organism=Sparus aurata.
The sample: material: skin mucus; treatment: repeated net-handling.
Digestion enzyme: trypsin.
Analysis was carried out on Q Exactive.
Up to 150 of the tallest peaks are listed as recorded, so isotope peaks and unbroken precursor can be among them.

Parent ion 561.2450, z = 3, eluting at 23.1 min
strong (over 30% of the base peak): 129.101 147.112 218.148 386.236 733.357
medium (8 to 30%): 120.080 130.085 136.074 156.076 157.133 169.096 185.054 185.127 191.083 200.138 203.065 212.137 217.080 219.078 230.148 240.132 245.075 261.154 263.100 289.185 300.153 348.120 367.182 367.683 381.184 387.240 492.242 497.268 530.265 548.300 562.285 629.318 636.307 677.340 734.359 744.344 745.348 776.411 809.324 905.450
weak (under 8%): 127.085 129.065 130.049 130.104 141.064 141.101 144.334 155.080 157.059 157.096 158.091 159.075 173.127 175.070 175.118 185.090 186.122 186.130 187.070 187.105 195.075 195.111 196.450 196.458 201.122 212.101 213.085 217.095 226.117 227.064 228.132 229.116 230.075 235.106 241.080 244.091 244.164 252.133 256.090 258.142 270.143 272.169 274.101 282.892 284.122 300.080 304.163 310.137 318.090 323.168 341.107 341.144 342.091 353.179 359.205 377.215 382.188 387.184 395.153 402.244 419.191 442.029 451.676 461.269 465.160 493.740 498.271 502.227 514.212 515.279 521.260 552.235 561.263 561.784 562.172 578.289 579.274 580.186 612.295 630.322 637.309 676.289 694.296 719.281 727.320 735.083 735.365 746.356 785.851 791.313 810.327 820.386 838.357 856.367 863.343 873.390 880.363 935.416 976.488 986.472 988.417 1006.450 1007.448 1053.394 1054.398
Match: TKFDSDDEDNEPAAK, 0.99
Theoretical neutral mass: 1680.7115 Da
Mass error: +1.0 ppm
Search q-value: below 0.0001
Source protein: Small RNA binding exonuclease protection factor La (SSB, A0A671YSQ5)
Protein positions: 370-384
Protein's organism: Sparus aurata
Observed mass: 1680.713 Da
Order taken from the database: T1-K2
Annotation:
| m/z | ion |
|---|---|
| 147.112 | y1 |
| 218.148 | y2 |
| 289.185 | y3 |
| 386.236 | y4 |
| 515.279 | y5 |
| 258.142 | y5²⁺ |
| 629.318 | y6 |
| 744.344 | y7 |
| 873.390 | y8 |
| 988.417 | y9 |
| 230.148 | b2 |
| 377.215 | b3 |
| 492.242 | b4 |
| 579.274 | b5 |
| 694.296 | b6 |
| 809.324 | b7 |
| 1053.394 | b9 |
| 129.101 | y1-H2O |
| 130.085 | y1-NH3 |
| 200.138 | y2-H2O |
| 201.122 | y2-NH3 |
| 497.268 | y5-H2O |
| 612.295 | y6-NH3 |
| 727.320 | y7-NH3 |
| 856.367 | y8-NH3 |
| 212.137 | b2-H2O |
| 359.205 | b3-H2O |
| 676.289 | b6-H2O |
| 791.313 | b7-H2O |
| 240.132 | int(PAA) |
| 300.080 | int(DSD-H2O) |
| 318.090 | int(DSD) |
| 341.144 | int(NEP) |
| 465.160 | int(FDSD) |
| 120.080 | immonium F |
| 130.104 | y1-H2O 13C |
| 387.240 | y4 13C |
| 498.271 | y5-H2O 13C |
| 630.322 | y6 13C |
| 745.348 | y7 13C |
| 746.356 | y7 13C2 |
| 810.327 | b7 13C |
| 1054.398 | b9 13C |